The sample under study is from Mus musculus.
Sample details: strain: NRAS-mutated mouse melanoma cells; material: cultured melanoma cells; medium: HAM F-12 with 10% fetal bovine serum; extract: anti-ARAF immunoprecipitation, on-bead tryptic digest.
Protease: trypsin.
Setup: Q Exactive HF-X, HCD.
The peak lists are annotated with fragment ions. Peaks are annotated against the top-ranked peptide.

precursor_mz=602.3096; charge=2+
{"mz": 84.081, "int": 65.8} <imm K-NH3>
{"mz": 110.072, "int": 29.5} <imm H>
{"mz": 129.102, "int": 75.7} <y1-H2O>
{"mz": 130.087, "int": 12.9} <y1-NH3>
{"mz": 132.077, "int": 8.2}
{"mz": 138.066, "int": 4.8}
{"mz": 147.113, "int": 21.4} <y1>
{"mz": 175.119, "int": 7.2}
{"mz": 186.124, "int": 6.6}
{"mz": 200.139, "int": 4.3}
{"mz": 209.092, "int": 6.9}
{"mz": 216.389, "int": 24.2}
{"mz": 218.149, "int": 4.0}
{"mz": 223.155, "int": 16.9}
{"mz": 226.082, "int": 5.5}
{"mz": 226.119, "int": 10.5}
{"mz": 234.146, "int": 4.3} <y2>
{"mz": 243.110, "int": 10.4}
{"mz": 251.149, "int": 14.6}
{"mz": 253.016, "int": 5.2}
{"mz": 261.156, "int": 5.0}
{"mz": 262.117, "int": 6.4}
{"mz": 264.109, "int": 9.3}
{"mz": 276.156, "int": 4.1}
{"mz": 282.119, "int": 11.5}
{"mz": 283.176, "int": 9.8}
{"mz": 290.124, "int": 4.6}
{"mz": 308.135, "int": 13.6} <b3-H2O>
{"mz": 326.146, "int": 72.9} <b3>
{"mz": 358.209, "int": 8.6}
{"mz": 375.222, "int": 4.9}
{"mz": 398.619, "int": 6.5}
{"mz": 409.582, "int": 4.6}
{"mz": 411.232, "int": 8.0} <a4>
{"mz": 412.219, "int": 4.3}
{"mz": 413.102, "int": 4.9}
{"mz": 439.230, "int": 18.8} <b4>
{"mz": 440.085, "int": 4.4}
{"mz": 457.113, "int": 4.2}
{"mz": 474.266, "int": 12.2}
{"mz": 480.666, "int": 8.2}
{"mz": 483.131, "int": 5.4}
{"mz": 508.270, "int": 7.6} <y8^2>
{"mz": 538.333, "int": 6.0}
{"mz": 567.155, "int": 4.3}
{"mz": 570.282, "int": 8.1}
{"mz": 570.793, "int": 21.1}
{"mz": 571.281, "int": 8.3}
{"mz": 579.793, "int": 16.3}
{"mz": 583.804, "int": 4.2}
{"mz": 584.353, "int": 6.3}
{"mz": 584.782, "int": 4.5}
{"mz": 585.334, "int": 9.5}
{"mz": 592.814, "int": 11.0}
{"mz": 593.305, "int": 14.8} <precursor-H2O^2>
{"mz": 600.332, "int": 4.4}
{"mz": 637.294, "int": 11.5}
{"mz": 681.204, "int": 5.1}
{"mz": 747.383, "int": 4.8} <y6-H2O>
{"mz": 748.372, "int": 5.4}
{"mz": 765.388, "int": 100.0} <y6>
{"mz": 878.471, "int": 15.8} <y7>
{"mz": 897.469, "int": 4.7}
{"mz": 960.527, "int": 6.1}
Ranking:
#1 STHIPYRDSK: 0.98
PTMs: none | Molecular formula: C52H82N16O17 | Intensity explained: 55% | Cleavages seen: 5 of 9 | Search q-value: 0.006 | Neutral mass: 1202.605 Da